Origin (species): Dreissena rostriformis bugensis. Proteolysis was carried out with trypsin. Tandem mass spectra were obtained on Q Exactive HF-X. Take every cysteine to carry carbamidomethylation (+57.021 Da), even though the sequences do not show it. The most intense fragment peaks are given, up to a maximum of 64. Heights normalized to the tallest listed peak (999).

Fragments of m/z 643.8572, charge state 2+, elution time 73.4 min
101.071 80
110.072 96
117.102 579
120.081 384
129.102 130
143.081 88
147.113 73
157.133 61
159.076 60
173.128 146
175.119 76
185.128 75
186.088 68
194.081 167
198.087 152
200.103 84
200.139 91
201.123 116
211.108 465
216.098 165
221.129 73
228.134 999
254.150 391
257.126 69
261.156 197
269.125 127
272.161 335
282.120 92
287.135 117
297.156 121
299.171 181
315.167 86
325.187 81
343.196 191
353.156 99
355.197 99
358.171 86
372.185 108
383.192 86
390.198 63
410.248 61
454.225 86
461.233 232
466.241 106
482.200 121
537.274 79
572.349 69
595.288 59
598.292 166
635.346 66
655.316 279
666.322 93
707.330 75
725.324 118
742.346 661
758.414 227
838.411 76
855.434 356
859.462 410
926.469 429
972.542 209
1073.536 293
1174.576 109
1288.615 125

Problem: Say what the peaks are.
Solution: y(1) +R = 175.12, y(5) = 572.35, y(7) +GE = 758.41, y(8) +T = 859.46, y(9) +I = 972.54, b(2) +QS = 216.10, b(3) +V = 315.17, b(2)-H2O = 198.09, b(3)-H2O = 297.16, a(1) = 101.07, prec-NH3++ = 635.35

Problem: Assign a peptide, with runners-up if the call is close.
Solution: QSVITGEVNIAR, 0.99
Probably co-isolated: VQASLAANTFAISGHAENK/3 at m/z 643.66, with y(1) = 147.11, b(2) = 228.13, y(2) = 261.16, b(3) = 299.17, y(3) = 390.20, y(4) = 461.23, y(5) = 598.29, y(6) = 655.32, y(7) = 742.35, y(8) = 855.43, y(9) = 926.47, y(10) = 1073.54, y(11) = 1174.58